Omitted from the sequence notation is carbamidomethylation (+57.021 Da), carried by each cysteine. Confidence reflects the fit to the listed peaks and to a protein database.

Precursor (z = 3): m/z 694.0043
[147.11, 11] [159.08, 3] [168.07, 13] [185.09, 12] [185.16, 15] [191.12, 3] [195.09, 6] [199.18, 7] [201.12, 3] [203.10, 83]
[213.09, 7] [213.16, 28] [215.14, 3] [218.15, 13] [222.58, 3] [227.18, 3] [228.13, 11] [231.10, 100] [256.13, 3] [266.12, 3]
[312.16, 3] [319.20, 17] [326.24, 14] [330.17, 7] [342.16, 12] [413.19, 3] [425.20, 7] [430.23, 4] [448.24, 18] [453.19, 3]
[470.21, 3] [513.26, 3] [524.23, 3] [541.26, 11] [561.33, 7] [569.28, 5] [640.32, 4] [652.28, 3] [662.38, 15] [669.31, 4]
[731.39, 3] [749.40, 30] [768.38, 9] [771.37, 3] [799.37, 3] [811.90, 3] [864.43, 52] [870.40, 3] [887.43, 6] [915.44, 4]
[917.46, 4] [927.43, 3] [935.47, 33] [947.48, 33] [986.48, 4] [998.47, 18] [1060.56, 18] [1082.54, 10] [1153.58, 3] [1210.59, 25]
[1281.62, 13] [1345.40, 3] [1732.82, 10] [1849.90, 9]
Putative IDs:
  TEVQFGHAGAFAN[Deamidated]STLETAK (0.99)
Mods: deamidation on N13 | Matched intensity: 71% | Backbone bonds with an ion: 16 of 19 | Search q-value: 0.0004 | From protein: ATP citrate synthase (BJF96_g365, A0A2J8D2Y1) | Observed mass: 2078.991 Da
Assigned peaks:
  147.11 y1
  218.15 y2
  319.20 y3
  448.24 y4
  561.33 y5
  662.38 y6
  749.40 y7
  864.43 y8
  935.47 y9
  1082.54 y10
  1153.58 y11
  1210.59 y12
  1281.62 y13
  811.90 y16²⁺
  1849.90 y18
  231.10 b2
  330.17 b3
  799.37 b7
  870.40 b8
  927.43 b9
  998.47 b10
  201.12 y2-NH3
  430.23 y4-H2O
  731.39 y7-H2O
  917.46 y9-H2O
  1732.82 y17-H2O
  213.09 b2-H2O
  312.16 b3-H2O
  203.10 a2
  195.09 int. GH
  215.14 int. TL
  228.13 int. VQ
  266.12 int. GHA
  342.16 int. FGH
  413.19 int. FGHA
  470.21 int. QFGH

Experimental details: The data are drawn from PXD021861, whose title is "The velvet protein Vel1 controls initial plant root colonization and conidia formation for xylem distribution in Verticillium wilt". Species of origin: Verticillium dahliae JR2. Sample conditions: strain: JR2; material: mycelium; medium: potato dextrose medium; time: 72 h growth; extract: GFP-Trap affinity pull-down. enzyme=trypsin. Spectra from Q Exactive HF. Processing: isotope clusters collapsed and converted to charge 1; other peaks left as measured.